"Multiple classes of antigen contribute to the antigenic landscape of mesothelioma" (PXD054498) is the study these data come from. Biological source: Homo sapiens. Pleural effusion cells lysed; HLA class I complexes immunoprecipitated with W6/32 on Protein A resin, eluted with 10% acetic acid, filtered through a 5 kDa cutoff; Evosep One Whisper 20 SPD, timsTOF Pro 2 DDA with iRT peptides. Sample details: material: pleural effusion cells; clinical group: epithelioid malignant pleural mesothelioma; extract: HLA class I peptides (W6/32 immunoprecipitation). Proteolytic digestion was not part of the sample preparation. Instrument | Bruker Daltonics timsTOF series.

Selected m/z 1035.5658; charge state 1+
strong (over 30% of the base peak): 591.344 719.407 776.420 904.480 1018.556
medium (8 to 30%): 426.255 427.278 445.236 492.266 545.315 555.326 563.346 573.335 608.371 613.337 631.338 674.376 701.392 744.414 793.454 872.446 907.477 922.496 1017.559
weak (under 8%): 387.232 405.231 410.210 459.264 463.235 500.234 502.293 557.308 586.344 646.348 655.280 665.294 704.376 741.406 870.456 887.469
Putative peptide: KYLSVQGQL (99%)
Precursor mass error: -16.9 ppm | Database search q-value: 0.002 | Taxon: Homo sapiens | Observed mass: 1034.559 Da
Marked peaks:
445.24  y4
563.35  a5
573.34  b5-H2O
591.34  b5
631.34  y6
701.39  b6-H2O
719.41  b6
744.41  y7
776.42  b7
887.47  b8-NH3
904.48  b8
907.48  y8
1017.56  prec-H2O
1018.56  prec-NH3